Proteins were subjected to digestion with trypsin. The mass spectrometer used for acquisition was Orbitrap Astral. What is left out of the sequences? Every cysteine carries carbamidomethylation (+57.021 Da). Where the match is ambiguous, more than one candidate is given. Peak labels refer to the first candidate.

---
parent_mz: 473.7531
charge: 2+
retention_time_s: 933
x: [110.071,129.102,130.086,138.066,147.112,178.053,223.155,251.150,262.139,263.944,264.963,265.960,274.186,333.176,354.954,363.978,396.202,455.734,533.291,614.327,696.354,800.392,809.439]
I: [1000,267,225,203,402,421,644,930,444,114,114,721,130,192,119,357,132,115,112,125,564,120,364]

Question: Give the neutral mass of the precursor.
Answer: Mass (neutral) 945.492 Da, computed as (m/z − 1.00728) × 2.

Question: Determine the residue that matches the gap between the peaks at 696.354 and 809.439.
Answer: A difference of 113.085 is observed; it matches leucine or isoleucine (L/I), residue mass 113.084.

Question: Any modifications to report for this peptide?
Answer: The answer is no.

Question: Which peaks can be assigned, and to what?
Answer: {"110.071": "immonium H", "251.150": "b2", "223.155": "a2", "696.354": "y6", "262.139": "y2", "147.112": "y1", "809.439": "y7", "129.102": "y1-H2O", "130.086": "y1-NH3", "333.176": "y3", "396.202": "b3-H2O", "614.327": "b5", "800.392": "b7", "533.291": "y5"}

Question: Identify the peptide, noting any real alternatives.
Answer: HLYSLADK, secure

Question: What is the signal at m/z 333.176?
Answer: The m/z 333.176 peak is y3, meaning the last 3 residues (ADK), charge 1+.

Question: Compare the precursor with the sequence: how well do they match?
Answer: Theoretical m/z 473.7533; mass error -0.4 ppm.